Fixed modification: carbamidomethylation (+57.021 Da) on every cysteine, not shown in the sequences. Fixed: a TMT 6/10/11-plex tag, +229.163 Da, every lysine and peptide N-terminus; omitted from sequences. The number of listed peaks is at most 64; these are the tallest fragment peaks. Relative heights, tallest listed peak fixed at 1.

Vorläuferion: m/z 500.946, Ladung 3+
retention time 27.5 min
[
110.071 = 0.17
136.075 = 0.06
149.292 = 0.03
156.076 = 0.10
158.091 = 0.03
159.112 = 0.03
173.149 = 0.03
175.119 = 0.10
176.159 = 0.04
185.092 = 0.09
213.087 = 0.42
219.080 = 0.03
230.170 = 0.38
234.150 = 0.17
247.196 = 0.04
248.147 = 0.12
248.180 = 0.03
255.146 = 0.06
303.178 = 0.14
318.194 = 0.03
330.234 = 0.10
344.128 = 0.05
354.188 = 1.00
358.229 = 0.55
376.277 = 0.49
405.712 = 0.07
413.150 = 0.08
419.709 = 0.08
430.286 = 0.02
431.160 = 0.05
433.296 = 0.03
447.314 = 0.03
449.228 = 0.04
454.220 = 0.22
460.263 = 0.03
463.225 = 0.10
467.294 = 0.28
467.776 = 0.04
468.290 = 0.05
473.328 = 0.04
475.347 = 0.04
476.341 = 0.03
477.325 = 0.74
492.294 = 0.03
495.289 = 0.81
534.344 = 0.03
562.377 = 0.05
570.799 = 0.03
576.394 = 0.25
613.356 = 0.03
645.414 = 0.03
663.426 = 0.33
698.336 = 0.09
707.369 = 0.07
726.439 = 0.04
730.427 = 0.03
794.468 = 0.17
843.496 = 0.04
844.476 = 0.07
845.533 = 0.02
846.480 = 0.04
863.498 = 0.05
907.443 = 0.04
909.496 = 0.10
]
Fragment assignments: imm(H) at 110.071, internal PD-CO at 185.092, internal PD at 213.087, internal MS at 219.080, tag ion at 230.170, b2^2 at 248.147, a1 at 330.234, internal PDM at 344.128, b4^2 at 354.188, b1 at 358.229, y1 at 376.277, b5^2 at 419.709, internal PDMS at 431.160, b6-H2O^2 at 454.220, b6^2 at 463.225, a2 at 467.294, y2 at 477.325, b2 at 495.289, y3 at 576.394, y4-H2O at 645.414, y4 at 663.426, b4 at 707.369, y5 at 794.468, y6 at 909.496
Putative peptide: QHPDMSVTK
ID confidence: firm
Monoisotopic mass: 1499.8172 Da | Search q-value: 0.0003 | Peptide ends: one end was not made by the enzyme | Order not shown by the fragments: none

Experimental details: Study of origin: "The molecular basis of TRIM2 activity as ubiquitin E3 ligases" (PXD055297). Organisms in this study: Homo sapiens and Mus musculus. Sample details: method: TMT isobaric labelling, high pH reversed-phase fractionation, nanoLC-MS/MS DDA; fraction: fraction 10. The proteins were cleaved with trypsin. The method of fragmentation was HCD.